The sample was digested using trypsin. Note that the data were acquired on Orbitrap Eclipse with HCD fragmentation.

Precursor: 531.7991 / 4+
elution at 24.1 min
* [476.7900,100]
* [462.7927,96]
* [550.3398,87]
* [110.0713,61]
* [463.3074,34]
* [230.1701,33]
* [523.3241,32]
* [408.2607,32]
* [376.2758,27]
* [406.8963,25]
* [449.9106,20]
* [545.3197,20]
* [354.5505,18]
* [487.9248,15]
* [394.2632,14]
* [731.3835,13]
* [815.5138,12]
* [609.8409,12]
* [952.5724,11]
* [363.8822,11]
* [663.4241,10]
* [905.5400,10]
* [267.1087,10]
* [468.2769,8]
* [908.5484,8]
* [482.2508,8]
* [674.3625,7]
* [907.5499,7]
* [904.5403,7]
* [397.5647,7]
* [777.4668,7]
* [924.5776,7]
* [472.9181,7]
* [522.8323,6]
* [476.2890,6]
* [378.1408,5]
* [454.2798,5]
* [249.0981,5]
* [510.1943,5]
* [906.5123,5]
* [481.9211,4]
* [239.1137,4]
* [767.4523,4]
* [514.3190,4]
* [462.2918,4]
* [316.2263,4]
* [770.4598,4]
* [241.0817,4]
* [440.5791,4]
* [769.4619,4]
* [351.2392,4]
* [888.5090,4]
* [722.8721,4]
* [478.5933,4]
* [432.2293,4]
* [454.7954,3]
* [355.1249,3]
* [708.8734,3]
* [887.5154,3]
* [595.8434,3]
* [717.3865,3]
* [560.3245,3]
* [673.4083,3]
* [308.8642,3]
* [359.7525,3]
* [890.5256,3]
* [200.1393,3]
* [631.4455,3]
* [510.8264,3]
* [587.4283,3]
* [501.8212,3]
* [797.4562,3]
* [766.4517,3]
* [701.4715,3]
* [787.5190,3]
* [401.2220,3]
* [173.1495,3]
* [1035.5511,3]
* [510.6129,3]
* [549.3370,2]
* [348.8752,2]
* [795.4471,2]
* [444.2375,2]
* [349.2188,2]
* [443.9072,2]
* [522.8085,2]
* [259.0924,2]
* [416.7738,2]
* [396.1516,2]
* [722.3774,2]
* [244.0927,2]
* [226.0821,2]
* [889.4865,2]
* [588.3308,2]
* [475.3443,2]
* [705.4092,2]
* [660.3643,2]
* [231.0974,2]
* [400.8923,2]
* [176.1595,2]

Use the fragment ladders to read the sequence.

The precursor at m/z 531.7991, charge 4+, has a neutral mass of 2123.167 Da.

y series, read from the C-terminus, beginning at water plus a proton (19.018):
y1 376.2758: +357.2580 = K(+229.16)
y2 463.3074: +87.0316 = S
y3 550.3398: +87.0324 = S
y4 663.4241: +113.0843 = L/I
y5 777.4668: +114.0427 = N
y6 906.5123: +129.0455 = E
y7 1035.5511: +129.0388 = E
From the last y ion to the intact peptide (MH+): 1088.62 = a gap, left open

Start at 1.007 (a proton) and follow the b series from the N-terminus:
b1 587.4283: +586.4210 = K(+229.16) with the terminal +229.16
b2 701.4715: +114.0432 = N
b3 815.5138: +114.0423 = N
b4 952.5724: +137.0586 = H

Across the two ladders, b 952.5724 to the complement of y 1035.5511: 137.06 = H

The peptide comes out as [TMT6plex]-K[TMT6plex]NNHHEENISSK[TMT6plex], calculated mass 2123.169 Da. The mass differences alone cannot distinguish L from I.

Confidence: almost certain
Peak assignments: 110.0713: imm. H, 226.0821: int(EN-H2O), 230.1701: tag ion, 231.0974: int(EE-CO), 239.1137: int(HE-CO), 241.0817: int(EE-H2O), 244.0927: int(EN), 249.0981: int(HE-H2O), 259.0924: int(EE), 267.1087: int(HE), 351.2392: b2++, 363.8822: b5+++, 376.2758: y1, 378.1408: int(HEE-H2O), 396.1516: int(HEE), 406.8963: b6+++, 408.2607: b3++, 449.9106: b7+++, 463.3074: y2, 468.2769: b4-NH3++, 476.7900: b4++, 487.9248: b8+++, 510.1943: int(HEEN), 545.3197: b5++, 550.3398: y3, 587.4283: b1, 609.8409: b6++, 663.4241: y4, 674.3625: b7++, 701.4715: b2, 722.3774: b8-H2O++, 722.8721: b8-NH3++, 731.3835: b8++, 777.4668: y5, 787.5190: a3, 815.5138: b3, 889.4865: y6-NH3, 906.5123: y6, 924.5776: a4, 952.5724: b4, 1035.5511: y7